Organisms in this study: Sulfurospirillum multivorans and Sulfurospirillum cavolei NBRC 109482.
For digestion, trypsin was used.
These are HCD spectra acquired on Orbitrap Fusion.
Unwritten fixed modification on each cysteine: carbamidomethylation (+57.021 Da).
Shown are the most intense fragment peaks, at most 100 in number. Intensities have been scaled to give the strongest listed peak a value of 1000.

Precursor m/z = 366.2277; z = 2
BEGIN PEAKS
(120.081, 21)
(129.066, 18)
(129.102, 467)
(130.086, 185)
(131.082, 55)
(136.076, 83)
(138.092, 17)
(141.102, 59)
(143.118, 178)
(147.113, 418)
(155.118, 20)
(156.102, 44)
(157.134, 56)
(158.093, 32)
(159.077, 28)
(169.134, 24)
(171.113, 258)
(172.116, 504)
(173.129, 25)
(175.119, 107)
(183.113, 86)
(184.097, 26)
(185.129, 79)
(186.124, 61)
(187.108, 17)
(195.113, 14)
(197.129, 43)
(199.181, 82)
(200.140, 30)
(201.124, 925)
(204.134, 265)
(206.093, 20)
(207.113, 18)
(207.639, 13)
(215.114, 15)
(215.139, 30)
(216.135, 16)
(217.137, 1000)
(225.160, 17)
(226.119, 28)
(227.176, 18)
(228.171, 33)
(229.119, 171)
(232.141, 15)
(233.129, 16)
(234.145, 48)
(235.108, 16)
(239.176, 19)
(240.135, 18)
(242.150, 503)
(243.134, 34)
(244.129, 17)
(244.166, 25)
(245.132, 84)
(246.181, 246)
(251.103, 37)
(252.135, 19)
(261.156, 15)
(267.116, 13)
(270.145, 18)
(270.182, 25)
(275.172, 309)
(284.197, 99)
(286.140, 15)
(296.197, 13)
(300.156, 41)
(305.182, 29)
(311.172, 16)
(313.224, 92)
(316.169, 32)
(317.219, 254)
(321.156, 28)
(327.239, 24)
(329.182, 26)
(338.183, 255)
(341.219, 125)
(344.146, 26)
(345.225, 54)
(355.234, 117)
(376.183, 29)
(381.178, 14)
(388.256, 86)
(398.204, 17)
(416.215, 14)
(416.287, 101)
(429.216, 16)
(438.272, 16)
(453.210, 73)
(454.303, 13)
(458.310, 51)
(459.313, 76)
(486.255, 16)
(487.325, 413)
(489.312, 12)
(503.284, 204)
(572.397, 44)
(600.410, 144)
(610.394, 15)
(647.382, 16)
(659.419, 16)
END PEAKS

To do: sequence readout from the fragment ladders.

At charge 2+, a precursor m/z of 366.2277 gives a neutral mass of 730.441 Da.

y ions: C-terminus first, starting mass water plus a proton (19.018):
y1 147.113: +128.095 = K
y2 246.181: +99.068 = V
y3 317.219: +71.038 = A
y4 416.287: +99.068 = V
y5 487.325: +71.038 = A
y6 600.410: +113.085 = L/I
Last y ion to whole peptide (MH+): 131.04 = M

b series | from N-terminus | start H+ (1.007):
b2 245.132: +244.125 = a mass that would fit F + P, or L/I + M
b3 316.169: +71.037 = A

The matching peptide is MIAVAVK; 730.441 Da is its calculated mass. Caveat: nothing in these steps tells L from I.

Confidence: 99%
Annotated peaks:
  147.11 y(1)
  246.18 y(2)
  317.22 y(3)
  416.29 y(4)
  487.33 y(5)
  244.17 y(5)++
  600.41 y(6)
  245.13 b(2)
  316.17 b(3)
  129.10 y(1)-H2O
  130.09 y(1)-NH3
  228.17 y(2)-H2O
  217.14 a(2)
  242.15 internal AVA
  270.18 internal VAV
  284.20 internal IAV
  341.22 internal AVAV
  355.23 internal IAVA